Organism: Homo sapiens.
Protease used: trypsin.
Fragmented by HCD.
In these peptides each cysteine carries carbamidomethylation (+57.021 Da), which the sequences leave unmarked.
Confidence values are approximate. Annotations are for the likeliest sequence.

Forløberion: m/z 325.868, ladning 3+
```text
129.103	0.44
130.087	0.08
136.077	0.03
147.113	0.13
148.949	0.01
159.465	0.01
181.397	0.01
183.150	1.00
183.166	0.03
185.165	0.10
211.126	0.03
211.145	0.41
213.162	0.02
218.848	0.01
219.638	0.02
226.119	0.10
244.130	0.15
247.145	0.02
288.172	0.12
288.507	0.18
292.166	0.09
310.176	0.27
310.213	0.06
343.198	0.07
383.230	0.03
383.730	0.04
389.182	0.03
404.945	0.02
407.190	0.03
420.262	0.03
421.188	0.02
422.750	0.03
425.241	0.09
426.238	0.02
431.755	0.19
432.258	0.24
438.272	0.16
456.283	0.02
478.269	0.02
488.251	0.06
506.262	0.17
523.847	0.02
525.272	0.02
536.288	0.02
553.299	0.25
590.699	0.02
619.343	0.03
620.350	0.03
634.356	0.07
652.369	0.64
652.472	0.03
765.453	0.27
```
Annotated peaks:
y1: 147.11
y2: 310.18
y3: 438.27
y3 2+: 219.64
y4: 553.30
y5: 652.37
y6: 765.45
y6 2+: 383.23
y7 2+: 431.76
y7 3+: 288.17
b2: 211.15
y1-H2O: 129.10
y1-NH3: 130.09
y2-H2O: 292.17
y3-H2O: 420.26
y3-NH3 2+: 211.13
y5-H2O: 634.36
y7-H2O 2+: 422.75
a2: 183.15
int(IV-CO): 185.17
int(IV): 213.16
int(DK): 244.13
int(PIV): 310.21
int(VDK): 343.20
int(DKY): 407.19
int(PIVD): 425.24
int(IVDK): 456.28
int(VDKY): 506.26
imm Y: 136.08
Call: LPIVDKYK 99%
PTMs: none | Share of listed intensity explained: 83%